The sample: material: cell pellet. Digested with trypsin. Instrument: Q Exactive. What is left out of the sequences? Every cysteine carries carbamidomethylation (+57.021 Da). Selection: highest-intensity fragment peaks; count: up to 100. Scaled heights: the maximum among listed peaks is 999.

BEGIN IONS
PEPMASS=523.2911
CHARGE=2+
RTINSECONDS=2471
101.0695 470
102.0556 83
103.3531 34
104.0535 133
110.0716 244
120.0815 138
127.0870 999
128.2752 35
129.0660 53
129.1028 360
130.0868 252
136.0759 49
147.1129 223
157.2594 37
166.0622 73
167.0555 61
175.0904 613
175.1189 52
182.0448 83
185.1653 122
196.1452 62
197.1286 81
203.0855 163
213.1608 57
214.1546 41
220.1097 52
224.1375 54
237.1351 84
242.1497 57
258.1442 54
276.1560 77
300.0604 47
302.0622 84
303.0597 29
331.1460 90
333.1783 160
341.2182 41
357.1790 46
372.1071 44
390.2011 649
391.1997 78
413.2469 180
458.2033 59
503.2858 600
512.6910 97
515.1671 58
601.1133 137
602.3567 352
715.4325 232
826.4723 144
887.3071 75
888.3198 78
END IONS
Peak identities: y1 +K = 147.1129; y2 +E = 276.1560; y3 +G = 333.1783; y4 +G = 390.2011; y5 +I = 503.2858; y6 +V = 602.3567; y7 +L = 715.4325; b2 +AM = 203.0855; b3 +Q = 331.1460; y1-18 = 129.1028; y1-17 = 130.0868; y2-18 = 258.1442; y8-17 = 826.4723; y8-18^2+ = 413.2469; a2 = 175.0904; int. LV-28 = 185.1653; int. LV = 213.1608; int. QL-28 = 214.1546; int. QL = 242.1497; int. QLV = 341.2182; int. IGGE = 357.1790; imm E = 102.0556; imm M = 104.0535
Peptide call: AMQLVIGGEK
Match confidence: high
Chemical formula: C45H80N12O14S
Calculated mass: 1044.5638 Da
Explained intensity: 58%
Bond coverage: 8 of 9